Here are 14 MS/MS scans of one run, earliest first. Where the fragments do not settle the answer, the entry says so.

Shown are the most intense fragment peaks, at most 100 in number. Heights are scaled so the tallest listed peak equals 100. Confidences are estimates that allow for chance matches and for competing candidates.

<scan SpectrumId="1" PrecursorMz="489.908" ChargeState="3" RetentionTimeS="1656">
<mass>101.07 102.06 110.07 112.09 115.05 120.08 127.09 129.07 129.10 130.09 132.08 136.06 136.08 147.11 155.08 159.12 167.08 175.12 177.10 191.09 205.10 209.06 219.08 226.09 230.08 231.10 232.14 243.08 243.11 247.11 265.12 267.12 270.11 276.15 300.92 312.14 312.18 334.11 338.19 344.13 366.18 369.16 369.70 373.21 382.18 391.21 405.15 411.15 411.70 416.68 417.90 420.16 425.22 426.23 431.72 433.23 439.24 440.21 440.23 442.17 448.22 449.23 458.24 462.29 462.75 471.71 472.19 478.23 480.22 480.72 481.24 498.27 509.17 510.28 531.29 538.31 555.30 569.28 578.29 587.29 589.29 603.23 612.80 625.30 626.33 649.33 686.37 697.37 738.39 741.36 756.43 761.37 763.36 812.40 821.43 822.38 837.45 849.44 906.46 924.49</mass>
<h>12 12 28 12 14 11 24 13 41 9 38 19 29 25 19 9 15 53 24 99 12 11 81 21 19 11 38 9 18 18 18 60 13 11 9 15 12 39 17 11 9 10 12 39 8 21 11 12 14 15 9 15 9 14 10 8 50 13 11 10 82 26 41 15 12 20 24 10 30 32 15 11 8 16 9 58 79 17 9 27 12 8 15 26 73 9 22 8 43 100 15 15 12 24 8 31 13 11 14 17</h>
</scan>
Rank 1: NQGGDASVIDHPEK isolated at M+1
How sure: very likely
Matched intensity: 17%
Annotated peaks: 101.07 (imm. Q); 102.06 (imm. E); 110.07 (imm. H); 129.10 (y1-H2O); 130.09 (y1-NH3); 147.11 (y1); 226.09 (b2-NH3); 243.11 (b2); 369.70 (y6^2); 373.21 (y3); 462.75 (y8^2); 472.19 (b5); 498.27 (y9^2); 510.28 (y4); 612.80 (y12^2); 625.30 (y5); 738.39 (y6); 837.45 (y7); 924.49 (y8)

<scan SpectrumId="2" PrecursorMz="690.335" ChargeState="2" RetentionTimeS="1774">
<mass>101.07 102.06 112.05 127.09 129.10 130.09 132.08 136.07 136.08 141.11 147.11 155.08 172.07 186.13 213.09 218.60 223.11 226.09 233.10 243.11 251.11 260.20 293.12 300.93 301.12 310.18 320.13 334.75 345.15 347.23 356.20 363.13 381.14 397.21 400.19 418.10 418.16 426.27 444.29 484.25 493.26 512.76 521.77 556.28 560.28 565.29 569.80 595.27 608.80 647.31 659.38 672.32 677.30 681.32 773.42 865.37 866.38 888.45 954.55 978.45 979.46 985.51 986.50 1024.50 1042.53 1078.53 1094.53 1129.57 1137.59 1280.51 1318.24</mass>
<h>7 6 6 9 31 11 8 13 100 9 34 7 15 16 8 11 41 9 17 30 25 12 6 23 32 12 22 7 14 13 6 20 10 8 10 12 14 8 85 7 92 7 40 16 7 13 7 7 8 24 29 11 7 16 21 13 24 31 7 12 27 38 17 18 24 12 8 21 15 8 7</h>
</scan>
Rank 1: YSSGPN[Deamidated]NSQPSIK
How sure: very likely
Alternatives: YSSGPNN[Deamidated]SQPSIK - long shot
The peaks do not settle the modification site.
Matched intensity: 61%
Annotated peaks, assuming the first: 101.07 (imm. Q); 127.09 (internal GP-CO); 129.10 (y1-H2O); 130.09 (y1-NH3); 136.08 (imm. Y); 147.11 (y1); 155.08 (internal GP); 213.09 (internal PN[Deamidated]); 223.11 (a2); 233.10 (b2-H2O); 251.11 (b2); 260.20 (y2); 320.13 (b3-H2O); 347.23 (y3); 400.19 (internal SQPS); 426.27 (y4-H2O); 444.29 (y4); 484.25 (y9-H2O^2); 493.26 (y9^2); 512.76 (y10-H2O^2); 521.77 (y10^2); 556.28 (y11-H2O^2); 565.29 (y11^2); 608.80 (y12^2); 659.38 (y6); 681.32 (parent-H2O^2); 773.42 (y7); 888.45 (y8); 985.51 (y9); 1042.53 (y10); 1129.57 (y11)

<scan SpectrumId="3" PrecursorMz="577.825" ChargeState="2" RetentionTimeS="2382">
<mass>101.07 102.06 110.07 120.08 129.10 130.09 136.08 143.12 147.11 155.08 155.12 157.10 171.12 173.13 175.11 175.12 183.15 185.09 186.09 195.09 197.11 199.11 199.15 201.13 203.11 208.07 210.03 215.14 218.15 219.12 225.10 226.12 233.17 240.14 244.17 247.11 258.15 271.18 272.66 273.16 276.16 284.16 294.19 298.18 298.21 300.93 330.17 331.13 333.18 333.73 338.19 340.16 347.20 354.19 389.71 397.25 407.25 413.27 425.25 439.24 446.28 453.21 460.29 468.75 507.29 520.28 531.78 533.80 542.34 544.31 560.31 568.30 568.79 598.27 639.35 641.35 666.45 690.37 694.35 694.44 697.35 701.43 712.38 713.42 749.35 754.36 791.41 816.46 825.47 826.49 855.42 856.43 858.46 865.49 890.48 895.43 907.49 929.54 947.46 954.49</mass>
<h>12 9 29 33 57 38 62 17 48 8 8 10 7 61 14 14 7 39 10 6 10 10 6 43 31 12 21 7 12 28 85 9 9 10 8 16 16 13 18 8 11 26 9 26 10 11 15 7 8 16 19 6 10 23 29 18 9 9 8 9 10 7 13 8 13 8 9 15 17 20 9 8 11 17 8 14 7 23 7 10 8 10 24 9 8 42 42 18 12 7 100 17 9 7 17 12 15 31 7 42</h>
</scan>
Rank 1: SHLDGLALAEK isolated at M+1
How sure: near certain
Matched intensity: 25%
Annotated peaks: 102.06 (imm. E); 110.07 (imm. H); 129.10 (y1-H2O); 130.09 (y1-NH3); 147.11 (y1); 197.11 (a2); 225.10 (b2); 258.15 (y2-H2O); 276.16 (y2); 330.17 (y3-NH3); 338.19 (b3); 347.20 (y3); 453.21 (b4); 460.29 (y4); 533.80 (y10^2); 694.35 (b7); 701.43 (y7); 816.46 (y8); 929.54 (y9)

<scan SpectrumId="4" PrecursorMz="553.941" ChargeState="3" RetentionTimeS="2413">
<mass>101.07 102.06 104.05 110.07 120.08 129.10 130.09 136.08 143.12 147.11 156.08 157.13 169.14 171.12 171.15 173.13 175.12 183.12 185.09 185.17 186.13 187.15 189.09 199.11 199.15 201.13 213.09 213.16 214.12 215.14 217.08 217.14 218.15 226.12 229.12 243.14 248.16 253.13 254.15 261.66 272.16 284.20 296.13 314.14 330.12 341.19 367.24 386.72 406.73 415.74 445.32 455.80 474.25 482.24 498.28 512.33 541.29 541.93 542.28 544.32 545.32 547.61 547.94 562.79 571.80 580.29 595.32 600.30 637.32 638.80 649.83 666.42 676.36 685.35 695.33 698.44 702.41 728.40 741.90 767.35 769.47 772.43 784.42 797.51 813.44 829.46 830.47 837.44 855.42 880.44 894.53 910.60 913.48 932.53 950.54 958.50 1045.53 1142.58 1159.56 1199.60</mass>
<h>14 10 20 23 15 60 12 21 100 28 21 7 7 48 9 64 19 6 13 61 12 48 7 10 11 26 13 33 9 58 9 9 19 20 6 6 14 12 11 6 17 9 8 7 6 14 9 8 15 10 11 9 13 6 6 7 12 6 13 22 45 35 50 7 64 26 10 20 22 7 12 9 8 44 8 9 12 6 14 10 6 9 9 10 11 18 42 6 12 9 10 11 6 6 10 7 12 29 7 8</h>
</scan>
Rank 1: Q[Deamidated]ENKPDYFDRLPH
How sure: long shot
Alternatives: QENKPDYFDRLPH isolated at M+1 - long shot; QEN[Deamidated]KPDYFDRLPH - long shot
The extra dalton could be deamidation or an isotope peak.
Annotated peaks, assuming the first: 102.06 (a1); 110.07 (imm. H); 120.08 (imm. F); 136.08 (imm. Y); 156.08 (y1); 253.13 (y2); 261.66 (y4^2); 474.25 (y7^2); 547.94 (parent-H2O^3); 580.29 (y9^2); 638.80 (b10-H2O^2); 695.33 (b11-H2O^2); 784.42 (y6); 1159.56 (y9)

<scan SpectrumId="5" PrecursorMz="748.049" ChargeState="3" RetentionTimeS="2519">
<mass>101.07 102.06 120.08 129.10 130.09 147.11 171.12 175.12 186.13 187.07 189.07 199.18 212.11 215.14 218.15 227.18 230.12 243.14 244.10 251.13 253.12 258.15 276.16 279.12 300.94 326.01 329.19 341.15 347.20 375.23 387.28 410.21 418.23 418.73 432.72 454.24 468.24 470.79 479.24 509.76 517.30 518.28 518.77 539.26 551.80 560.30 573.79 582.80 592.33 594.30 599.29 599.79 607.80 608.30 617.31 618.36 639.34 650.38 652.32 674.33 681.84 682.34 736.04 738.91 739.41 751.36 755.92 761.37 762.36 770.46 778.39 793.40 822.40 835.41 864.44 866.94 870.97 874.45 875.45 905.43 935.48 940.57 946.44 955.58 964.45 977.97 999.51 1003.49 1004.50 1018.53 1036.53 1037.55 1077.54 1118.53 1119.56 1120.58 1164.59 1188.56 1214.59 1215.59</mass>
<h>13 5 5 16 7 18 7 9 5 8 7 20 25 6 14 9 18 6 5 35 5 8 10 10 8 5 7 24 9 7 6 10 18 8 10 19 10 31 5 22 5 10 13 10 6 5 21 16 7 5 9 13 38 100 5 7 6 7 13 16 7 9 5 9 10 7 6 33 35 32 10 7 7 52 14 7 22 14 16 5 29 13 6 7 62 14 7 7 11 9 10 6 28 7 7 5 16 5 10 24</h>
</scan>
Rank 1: LGGGGHLSNAATQIEGC[Carbamidomethyl]TVAEAK isolated at M+1
How sure: near certain
Matched intensity: 41%
Annotated peaks: 101.07 (imm. Q); 102.06 (imm. E); 129.10 (y1-H2O); 130.09 (y1-NH3); 147.11 (y1); 171.12 (b2); 218.15 (y2); 329.19 (y3-H2O); 347.20 (y3); 418.23 (y4); 432.72 (b10^2); 468.24 (b11^2); 479.24 (b6); 509.76 (b12-H2O^2); 517.30 (y5); 518.77 (b12^2); 573.79 (b13-H2O^2); 582.80 (b13^2); 592.33 (b7); 594.30 (y11-H2O^2); 639.34 (b14^2); 761.37 (y7-NH3); 762.36 (y7-NH3+i); 778.39 (y7); 793.40 (b9); 835.41 (y8); 864.44 (b10); 935.48 (b11); 946.44 (y9-H2O); 964.45 (y9); 1003.49 (b21-H2O^2); 1018.53 (b12-H2O); 1036.53 (b12); 1077.54 (y10); 1164.59 (b13); 1188.56 (y11-NH3)

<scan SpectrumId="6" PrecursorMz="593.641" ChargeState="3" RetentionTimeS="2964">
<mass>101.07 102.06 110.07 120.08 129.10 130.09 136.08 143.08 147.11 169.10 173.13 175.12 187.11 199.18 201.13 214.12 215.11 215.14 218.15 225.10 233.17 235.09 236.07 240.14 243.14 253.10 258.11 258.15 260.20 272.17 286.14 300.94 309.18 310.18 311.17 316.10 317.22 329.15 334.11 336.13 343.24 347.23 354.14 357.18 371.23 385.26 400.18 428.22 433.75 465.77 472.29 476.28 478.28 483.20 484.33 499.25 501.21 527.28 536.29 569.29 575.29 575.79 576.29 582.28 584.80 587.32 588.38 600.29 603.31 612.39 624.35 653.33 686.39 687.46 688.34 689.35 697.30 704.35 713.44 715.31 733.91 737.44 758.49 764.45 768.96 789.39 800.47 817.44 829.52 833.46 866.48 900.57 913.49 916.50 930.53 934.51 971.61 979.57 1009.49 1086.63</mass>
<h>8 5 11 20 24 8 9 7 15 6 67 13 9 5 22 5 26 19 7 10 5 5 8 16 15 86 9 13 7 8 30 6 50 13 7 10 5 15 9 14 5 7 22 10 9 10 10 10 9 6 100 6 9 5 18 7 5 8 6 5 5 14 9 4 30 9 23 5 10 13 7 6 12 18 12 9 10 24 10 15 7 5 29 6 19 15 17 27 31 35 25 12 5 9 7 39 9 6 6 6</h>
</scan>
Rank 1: TVGFNHIDLEAAAEYK isolated at M+1
How sure: likely
Annotated peaks: 102.06 (imm. E); 110.07 (imm. H); 120.08 (imm. F); 129.10 (y1-H2O); 130.09 (y1-NH3); 136.08 (imm. Y); 147.11 (y1); 173.13 (a2); 201.13 (b2); 240.14 (b3-H2O); 258.15 (b3); 310.18 (y2); 789.39 (y14^2); 1009.49 (y9)

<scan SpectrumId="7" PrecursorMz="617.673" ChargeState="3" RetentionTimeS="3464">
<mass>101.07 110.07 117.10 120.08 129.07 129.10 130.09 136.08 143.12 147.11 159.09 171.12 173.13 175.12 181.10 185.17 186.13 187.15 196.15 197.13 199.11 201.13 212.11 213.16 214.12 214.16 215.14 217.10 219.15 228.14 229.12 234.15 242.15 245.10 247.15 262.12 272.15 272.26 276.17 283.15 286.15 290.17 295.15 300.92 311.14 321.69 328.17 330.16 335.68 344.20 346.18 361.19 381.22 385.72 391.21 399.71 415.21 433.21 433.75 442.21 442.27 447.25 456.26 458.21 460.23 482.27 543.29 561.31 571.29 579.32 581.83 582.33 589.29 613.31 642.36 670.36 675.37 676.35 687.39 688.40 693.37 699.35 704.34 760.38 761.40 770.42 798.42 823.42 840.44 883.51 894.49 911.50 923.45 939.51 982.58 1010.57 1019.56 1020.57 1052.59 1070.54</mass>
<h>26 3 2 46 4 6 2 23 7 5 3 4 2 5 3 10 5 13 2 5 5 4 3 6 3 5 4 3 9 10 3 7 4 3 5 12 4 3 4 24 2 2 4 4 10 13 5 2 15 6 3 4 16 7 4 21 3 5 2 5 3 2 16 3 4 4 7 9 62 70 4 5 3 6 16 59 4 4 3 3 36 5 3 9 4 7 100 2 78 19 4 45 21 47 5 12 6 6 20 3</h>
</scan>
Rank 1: DREGLVQIVFNPTFSK isolated at M+1
How sure: near certain
Matched intensity: 77%
Annotated peaks: 101.07 (imm. Q); 120.08 (imm. F); 129.10 (y1-H2O); 130.09 (y1-NH3); 143.12 (internal GL-CO); 147.11 (y1); 171.12 (internal GL); 181.10 (internal PT-H2O); 185.17 (internal LV-CO); 199.11 (internal PT); 212.11 (internal NP); 213.16 (internal LV); 214.16 (internal QI-CO); 219.15 (internal VF-CO); 228.14 (internal VQ); 234.15 (y2); 242.15 (internal QI); 247.15 (internal VF); 262.12 (internal FN); 286.15 (b5^2); 290.17 (y5^2); 328.17 (internal PTF-H2O); 335.68 (b6^2); 346.18 (internal PTF); 381.22 (y3); 399.71 (b7^2); 433.21 (internal PTFS); 447.25 (b8-H2O^2); 456.26 (b8^2); 458.21 (b4); 460.23 (internal FNPT); 482.27 (y4); 543.29 (a5); 561.31 (y5-H2O); 571.29 (b5); 579.32 (y5); 581.83 (y10-H2O^2); 582.33 (y10-H2O^2+i); 642.36 (a6); 670.36 (b6); 688.40 (y12-NH3^2); 693.37 (y6); 770.42 (a7); 798.42 (b7); 823.42 (y7-NH3); 840.44 (y7); 883.51 (a8); 911.50 (b8); 939.51 (y8); 982.58 (a9); 1010.57 (b9); 1052.59 (y9)

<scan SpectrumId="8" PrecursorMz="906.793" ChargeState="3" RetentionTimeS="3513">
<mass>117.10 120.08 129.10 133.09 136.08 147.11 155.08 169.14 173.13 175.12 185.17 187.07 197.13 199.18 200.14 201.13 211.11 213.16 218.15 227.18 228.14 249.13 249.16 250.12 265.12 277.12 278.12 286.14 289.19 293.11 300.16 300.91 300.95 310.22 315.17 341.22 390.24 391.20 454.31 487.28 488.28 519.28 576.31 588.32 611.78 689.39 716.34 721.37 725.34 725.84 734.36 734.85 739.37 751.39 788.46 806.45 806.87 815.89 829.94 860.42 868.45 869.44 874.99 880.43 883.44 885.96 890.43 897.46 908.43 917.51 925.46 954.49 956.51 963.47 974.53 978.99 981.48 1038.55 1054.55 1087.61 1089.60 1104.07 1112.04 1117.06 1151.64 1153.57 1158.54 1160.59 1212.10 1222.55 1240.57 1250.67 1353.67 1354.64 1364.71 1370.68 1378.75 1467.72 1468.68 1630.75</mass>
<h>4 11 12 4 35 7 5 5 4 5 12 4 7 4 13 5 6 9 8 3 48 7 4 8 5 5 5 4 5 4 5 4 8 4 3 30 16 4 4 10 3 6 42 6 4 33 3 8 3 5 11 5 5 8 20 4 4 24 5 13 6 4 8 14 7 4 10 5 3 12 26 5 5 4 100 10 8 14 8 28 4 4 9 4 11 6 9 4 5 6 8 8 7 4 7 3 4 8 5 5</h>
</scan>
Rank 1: KMNITYETN[Deamidated]GSLNYIGEVIGETAAK isolated at M+1
How sure: very likely
Matched intensity: 62%
Annotated peaks: 129.10 (y1-H2O); 136.08 (imm. Y); 147.11 (y1); 185.17 (internal VI-CO); 187.07 (internal GE); 200.14 (y2-H2O); 201.13 (y2-NH3); 213.16 (internal VI); 218.15 (y2); 228.14 (internal NI); 250.12 (internal NY-CO); 265.12 (internal TY); 278.12 (internal NY); 286.14 (internal GEV); 289.19 (y3); 293.11 (internal YE); 300.16 (internal IGE); 315.17 (internal SLN); 390.24 (y4); 391.20 (internal LNY); 487.28 (b4); 519.28 (y5); 576.31 (y6); 588.32 (b5); 611.78 (b11-H2O^2); 689.39 (y7); 725.34 (b13-H2O^2); 725.84 (b13-NH3^2); 734.36 (b13^2); 751.39 (b6); 788.46 (y8); 806.87 (b14-H2O^2); 815.89 (b14^2); 880.43 (b7); 917.51 (y9); 956.51 (y10-H2O); 963.47 (b8-H2O); 974.53 (y10); 981.48 (b8); 1087.61 (y11); 1222.55 (b11-H2O); 1240.57 (b11); 1250.67 (y12); 1353.67 (b12); 1364.71 (y13); 1630.75 (b14)

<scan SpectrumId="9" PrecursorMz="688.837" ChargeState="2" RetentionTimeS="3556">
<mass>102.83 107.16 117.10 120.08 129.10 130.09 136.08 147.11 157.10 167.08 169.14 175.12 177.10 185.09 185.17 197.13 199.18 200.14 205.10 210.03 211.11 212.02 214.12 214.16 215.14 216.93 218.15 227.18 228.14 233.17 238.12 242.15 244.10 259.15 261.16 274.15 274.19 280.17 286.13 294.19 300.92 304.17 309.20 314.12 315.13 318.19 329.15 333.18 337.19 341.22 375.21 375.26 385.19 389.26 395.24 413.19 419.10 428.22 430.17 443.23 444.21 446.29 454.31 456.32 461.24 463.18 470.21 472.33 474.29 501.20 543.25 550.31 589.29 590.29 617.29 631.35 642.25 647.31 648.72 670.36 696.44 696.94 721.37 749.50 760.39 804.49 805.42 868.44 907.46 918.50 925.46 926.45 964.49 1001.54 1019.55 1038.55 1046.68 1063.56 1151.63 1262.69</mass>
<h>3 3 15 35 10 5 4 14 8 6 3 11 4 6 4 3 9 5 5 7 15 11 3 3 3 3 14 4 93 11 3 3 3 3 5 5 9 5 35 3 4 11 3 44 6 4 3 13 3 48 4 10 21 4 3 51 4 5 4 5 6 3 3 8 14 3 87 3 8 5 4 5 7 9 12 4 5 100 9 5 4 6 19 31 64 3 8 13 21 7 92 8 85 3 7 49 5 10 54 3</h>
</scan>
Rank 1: C[Pyro-carbamidomethyl]GIVGFIGEQDAK
How sure: likely
Annotated peaks: 120.08 (imm. F); 129.10 (y1-H2O); 130.09 (y1-NH3); 147.11 (y1); 157.10 (internal VG); 177.10 (internal GF-CO); 200.14 (y2-H2O); 205.10 (internal GF); 218.15 (y2); 233.17 (internal FI-CO); 244.10 (internal QD); 261.16 (internal FI); 286.13 (a3); 304.17 (internal VGF); 314.12 (b3); 318.19 (internal GFI); 333.18 (y3); 375.21 (internal GFIG); 385.19 (a4); 413.19 (b4); 428.22 (internal IGEQ); 430.17 (internal GEQD); 443.23 (y4-H2O); 444.21 (y4-NH3); 461.24 (y4); 470.21 (b5); 589.29 (a6); 590.29 (y5); 617.29 (b6); 647.31 (y6); 760.39 (y7); 907.46 (y8); 964.49 (y9); 1063.56 (y10)

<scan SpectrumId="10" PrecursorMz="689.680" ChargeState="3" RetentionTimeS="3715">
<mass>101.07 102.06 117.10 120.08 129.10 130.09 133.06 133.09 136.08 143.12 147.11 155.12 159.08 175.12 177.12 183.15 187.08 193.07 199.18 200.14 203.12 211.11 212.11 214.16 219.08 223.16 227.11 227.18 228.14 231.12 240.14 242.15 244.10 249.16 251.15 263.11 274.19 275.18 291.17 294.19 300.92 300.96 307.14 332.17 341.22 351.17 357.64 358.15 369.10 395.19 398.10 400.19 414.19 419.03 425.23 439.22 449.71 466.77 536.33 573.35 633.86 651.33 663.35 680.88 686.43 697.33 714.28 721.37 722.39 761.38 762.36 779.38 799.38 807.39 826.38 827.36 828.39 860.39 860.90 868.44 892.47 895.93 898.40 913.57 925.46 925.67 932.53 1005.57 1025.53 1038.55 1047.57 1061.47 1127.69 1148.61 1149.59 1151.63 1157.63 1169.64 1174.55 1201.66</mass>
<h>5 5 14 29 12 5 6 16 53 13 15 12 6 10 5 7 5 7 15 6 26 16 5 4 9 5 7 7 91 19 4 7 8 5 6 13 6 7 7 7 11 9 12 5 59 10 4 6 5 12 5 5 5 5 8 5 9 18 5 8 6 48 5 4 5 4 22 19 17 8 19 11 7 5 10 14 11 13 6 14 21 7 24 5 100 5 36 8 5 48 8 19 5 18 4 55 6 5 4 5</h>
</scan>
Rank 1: MHDVC[Carbamidomethyl]AIAYLLQPEMFK isolated at M+1
How sure: near certain
Matched intensity: 27%
Annotated peaks: 101.07 (imm. Q); 102.06 (imm. E); 120.08 (imm. F); 129.10 (y1-H2O); 130.09 (y1-NH3); 136.08 (imm. Y); 147.11 (y1); 294.19 (y2); 357.64 (b6^2); 358.15 (internal PEM); 414.19 (b7^2); 425.23 (y3); 449.71 (b8^2); 651.33 (y5); 714.28 (b6); 761.38 (y6-H2O); 762.36 (y6-NH3); 779.38 (y6); 827.36 (b7); 892.47 (y7); 898.40 (b8); 1005.57 (y8); 1061.47 (b9); 1174.55 (b10)

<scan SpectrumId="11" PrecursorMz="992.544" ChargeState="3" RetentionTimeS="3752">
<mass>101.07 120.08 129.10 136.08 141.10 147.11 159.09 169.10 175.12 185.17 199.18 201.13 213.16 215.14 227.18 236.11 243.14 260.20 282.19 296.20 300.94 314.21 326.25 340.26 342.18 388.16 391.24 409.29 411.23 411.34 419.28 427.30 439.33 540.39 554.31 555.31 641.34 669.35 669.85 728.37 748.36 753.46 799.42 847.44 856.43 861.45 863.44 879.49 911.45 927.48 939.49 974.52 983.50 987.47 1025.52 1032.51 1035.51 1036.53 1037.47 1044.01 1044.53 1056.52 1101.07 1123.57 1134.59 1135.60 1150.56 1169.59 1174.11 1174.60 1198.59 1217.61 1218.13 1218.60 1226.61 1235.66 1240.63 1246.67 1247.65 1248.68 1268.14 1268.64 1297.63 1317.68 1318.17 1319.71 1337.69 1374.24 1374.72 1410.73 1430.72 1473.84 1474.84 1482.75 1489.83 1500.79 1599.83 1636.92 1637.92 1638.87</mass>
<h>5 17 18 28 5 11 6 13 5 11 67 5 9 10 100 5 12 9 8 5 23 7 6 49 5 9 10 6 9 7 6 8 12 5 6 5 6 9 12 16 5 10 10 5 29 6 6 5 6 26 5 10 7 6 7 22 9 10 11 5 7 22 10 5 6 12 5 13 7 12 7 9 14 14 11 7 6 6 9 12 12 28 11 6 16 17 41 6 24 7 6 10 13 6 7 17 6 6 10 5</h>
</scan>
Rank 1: IIIVTSFIDDEKVYPALEAGASSYMLK isolated at M+2
How sure: near certain
Matched intensity: 67%
Annotated peaks: 120.08 (imm. F); 129.10 (y1-H2O); 136.08 (imm. Y); 141.10 (internal PA-CO); 147.11 (y1); 169.10 (internal PA); 185.17 (internal IV-CO); 199.18 (a2); 201.13 (internal VT); 213.16 (internal IV); 215.14 (internal LE-CO); 227.18 (b2); 243.14 (internal LE); 260.20 (y2); 282.19 (internal PAL); 296.20 (internal IVT-H2O); 314.21 (internal IVT); 326.25 (internal IIV); 340.26 (b3); 391.24 (y3); 411.23 (internal PALE); 411.34 (a4); 427.30 (internal IIVT); 439.33 (b4); 540.39 (b5); 554.31 (y4); 641.34 (y5); 669.35 (y13^2); 669.85 (y13^2+i); 728.37 (y6); 799.42 (y7); 856.43 (y8); 927.48 (y9); 1035.51 (y19-NH3^2); 1044.01 (y19^2); 1056.52 (y10); 1169.59 (y11); 1174.11 (y21^2); 1217.61 (y22^2); 1240.63 (y12); 1246.67 (b11); 1268.14 (y23^2); 1268.64 (y23^2+i); 1317.68 (y24^2); 1318.17 (y24^2+i); 1337.69 (y13); 1374.24 (y25^2); 1473.84 (b13); 1474.84 (b13+i); 1482.75 (y14-H2O); 1500.79 (y14); 1599.83 (y15); 1636.92 (b14); 1637.92 (b14+i)

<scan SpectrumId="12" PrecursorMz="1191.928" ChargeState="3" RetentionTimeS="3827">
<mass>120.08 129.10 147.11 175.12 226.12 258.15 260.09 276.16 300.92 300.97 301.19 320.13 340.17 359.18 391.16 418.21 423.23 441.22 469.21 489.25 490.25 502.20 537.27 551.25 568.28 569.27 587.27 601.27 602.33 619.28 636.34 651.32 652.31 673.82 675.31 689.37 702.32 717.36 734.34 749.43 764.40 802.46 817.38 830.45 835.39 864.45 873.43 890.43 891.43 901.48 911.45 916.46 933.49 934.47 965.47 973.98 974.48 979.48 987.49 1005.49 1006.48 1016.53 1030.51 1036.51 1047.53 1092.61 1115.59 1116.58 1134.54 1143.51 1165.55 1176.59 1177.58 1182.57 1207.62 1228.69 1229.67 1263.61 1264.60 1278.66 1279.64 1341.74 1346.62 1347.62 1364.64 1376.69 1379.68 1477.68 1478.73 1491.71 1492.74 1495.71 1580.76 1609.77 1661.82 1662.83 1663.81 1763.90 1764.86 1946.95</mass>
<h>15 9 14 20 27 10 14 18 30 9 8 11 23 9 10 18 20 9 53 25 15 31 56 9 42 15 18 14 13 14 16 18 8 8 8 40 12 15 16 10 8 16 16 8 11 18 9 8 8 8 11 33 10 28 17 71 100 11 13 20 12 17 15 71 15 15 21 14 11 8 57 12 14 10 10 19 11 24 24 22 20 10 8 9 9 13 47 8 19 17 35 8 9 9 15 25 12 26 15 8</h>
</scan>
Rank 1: ASGIEEFTVAETEM[Oxidation]LPQNEVTLEGDDLVNFEK isolated at M+3
How sure: very likely
Matched intensity: 53%
Annotated peaks: 120.08 (imm. F); 129.10 (y1-H2O); 147.11 (y1); 258.15 (y2-H2O); 276.16 (y2); 340.17 (internal PQN); 391.16 (internal NFE); 423.23 (y3); 469.21 (internal PQNE); 490.25 (y8^2); 537.27 (y4); 568.28 (internal PQNEV); 587.27 (b6); 636.34 (y5); 734.34 (b7); 749.43 (y6); 817.38 (b8-H2O); 835.39 (b8); 864.45 (y7); 916.46 (b9-H2O); 934.47 (b9); 965.47 (y17-NH3^2); 973.98 (y17^2); 974.48 (y17^2+i); 979.48 (y8); 987.49 (b10-H2O); 1005.49 (b10); 1030.51 (y18^2); 1036.51 (y9); 1134.54 (b11); 1165.55 (y10); 1278.66 (y11); 1346.62 (b13-H2O); 1347.62 (b13-H2O+i); 1364.64 (b13); 1379.68 (y12); 1478.73 (y13); 1492.74 (y26^2); 1946.95 (y17)

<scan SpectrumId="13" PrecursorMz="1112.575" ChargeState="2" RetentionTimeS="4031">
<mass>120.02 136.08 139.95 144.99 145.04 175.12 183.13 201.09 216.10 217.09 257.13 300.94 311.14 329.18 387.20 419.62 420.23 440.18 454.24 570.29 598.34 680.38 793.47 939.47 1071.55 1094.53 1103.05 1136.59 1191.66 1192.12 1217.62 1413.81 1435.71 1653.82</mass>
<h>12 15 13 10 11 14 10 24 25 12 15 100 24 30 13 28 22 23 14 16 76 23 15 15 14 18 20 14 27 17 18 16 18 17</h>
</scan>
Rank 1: QQAEIAM[Oxidation]DEADVIIFITSGR isolated at M+1
How sure: likely
Annotated peaks: 175.12 (y1); 257.13 (b2); 311.14 (b3-NH3); 420.23 (y4); 440.18 (b4-NH3); 570.29 (b5); 680.38 (y6); 793.47 (y7); 939.47 (y17-H2O^2); 1103.05 (parent-H2O^2); 1191.66 (y11); 1653.82 (y15)

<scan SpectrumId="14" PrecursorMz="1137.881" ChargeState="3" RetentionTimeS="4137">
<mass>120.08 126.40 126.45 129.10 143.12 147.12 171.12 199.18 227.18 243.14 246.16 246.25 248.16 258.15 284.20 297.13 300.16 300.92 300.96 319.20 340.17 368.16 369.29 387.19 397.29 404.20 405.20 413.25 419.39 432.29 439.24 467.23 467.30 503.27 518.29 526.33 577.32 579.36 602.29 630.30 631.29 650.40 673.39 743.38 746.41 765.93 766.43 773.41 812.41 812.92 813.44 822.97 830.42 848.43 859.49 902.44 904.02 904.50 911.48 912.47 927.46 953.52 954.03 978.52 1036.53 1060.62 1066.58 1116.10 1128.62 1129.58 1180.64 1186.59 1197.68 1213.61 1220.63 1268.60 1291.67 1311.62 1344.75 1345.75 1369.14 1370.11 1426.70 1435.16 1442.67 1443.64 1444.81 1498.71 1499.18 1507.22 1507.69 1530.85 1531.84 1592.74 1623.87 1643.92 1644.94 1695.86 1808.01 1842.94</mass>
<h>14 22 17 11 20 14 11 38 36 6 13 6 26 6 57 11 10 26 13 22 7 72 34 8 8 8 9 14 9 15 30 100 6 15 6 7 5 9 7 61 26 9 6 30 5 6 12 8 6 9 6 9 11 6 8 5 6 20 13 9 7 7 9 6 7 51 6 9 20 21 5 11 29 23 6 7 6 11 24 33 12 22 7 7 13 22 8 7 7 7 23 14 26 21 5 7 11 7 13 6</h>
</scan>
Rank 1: LLGIEFDSYN[Deamidated]GEAFYNDKMDEVLDLLEEK isolated at M+1
How sure: toss-up
Alternatives: LLGIEFDSYNGEAFYNDKMDEVLDLLEEK isolated at M+2 - toss-up
The extra dalton could be deamidation or an isotope peak.
Annotated peaks, assuming the first: 120.08 (imm. F); 129.10 (y1-H2O); 147.12 (y1); 199.18 (a2); 227.18 (b2); 258.15 (y2-H2O); 284.20 (b3); 369.29 (a4); 387.19 (y3-H2O); 397.29 (b4); 405.20 (y3); 518.29 (y4); 526.33 (b5); 673.39 (b6); 746.41 (y6); 859.49 (y7); 927.46 (y15^2); 1036.53 (y17^2); 1268.60 (y21^2); 1498.71 (y25-H2O^2); 1499.18 (y25-NH3^2); 1507.69 (y25^2); 1592.74 (y27^2)

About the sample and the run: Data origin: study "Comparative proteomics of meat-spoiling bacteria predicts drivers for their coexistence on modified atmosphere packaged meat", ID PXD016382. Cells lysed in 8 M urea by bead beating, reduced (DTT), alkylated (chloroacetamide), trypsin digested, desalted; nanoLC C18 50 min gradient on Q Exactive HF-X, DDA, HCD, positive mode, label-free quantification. Sample conditions: material: bacterial cells; medium: meat simulation medium; time: exponential growth phase. Protein cleavage by trypsin. Spectra were recorded on Q Exactive HF-X using HCD fragmentation.